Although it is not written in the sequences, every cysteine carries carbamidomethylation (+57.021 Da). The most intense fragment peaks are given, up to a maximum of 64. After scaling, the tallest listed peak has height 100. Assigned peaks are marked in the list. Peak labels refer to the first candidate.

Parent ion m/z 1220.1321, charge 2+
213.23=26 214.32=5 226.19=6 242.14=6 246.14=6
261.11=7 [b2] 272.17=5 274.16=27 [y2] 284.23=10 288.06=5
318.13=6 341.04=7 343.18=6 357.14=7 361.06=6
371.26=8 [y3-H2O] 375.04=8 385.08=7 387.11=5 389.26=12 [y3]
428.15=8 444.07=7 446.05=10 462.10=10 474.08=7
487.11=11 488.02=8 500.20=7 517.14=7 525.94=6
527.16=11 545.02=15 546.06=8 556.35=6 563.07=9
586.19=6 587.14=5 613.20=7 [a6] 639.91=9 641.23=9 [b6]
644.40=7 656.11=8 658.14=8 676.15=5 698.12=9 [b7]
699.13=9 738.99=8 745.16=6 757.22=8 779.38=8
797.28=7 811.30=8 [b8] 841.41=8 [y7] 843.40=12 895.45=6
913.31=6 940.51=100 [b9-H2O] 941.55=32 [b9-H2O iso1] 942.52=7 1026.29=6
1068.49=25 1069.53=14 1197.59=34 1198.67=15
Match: FIVSGHGIFVIQGQDGTFFDVR 90%
PTMs: none | Error: +4.7 ppm | Matched intensity: 33% | Bonds covered: 7 of 21 | Observed mass: 2438.250 Da | Order not shown by the fragments: F1-I2, V3-H6, F9-D15, G16-F19, V21-R22

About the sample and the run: The specimen is from Bacillus subtilis subsp. subtilis NCIB 3610 = ATCC 6051 = DSM 10. Recorded for this sample: strain: NCIB 3610; material: pellicle biofilm cells; time: 28 h. Peptides were generated by digestion with trypsin. Fragmentation technique: HCD. Low-resolution MS/MS; allow 0.5 m/z on fragment masses.